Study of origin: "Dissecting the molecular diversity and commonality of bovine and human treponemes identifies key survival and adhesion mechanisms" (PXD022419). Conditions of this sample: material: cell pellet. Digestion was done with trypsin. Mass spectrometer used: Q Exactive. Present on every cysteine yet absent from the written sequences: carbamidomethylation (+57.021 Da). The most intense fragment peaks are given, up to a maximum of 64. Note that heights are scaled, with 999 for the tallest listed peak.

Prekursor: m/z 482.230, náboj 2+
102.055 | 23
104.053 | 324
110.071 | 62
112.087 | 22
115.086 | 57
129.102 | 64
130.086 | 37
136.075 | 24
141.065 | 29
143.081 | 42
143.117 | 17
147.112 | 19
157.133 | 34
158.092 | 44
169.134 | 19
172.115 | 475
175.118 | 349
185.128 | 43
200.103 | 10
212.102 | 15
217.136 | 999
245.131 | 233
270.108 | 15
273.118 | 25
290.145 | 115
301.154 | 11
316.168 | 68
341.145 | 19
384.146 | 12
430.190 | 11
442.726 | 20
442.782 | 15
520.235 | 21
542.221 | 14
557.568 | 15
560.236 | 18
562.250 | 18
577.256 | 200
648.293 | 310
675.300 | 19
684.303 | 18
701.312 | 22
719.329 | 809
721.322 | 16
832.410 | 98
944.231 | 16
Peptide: MLAAGTEDR
Probability correct: 0.99
Could also be: none found
PTMs: none | Calculated monoisotopic mass: 962.4491 Da | Cleavages seen: 7 of 8 | Precursor neutral mass: 962.445 Da | Order not shown by the fragments: T6-E7
Matched peaks: y1 +R at 175.118 | y2 +D at 290.145 | y4 +TE at 520.235 | y5 +G at 577.256 | y6 +A at 648.293 | y7 +A at 719.329 | y8 +L at 832.410 | b2 +ML at 245.131 | b3 +A at 316.168 | y1-NH3 at 158.092 | y2-NH3 at 273.118 | a2 at 217.136 | internal AA-CO at 115.086 | internal AA at 143.081 | internal LA-CO at 157.133 | internal LA at 185.128 | internal AAG at 200.103 | immonium E at 102.055 | immonium M at 104.053 | immonium R-NH3 at 112.087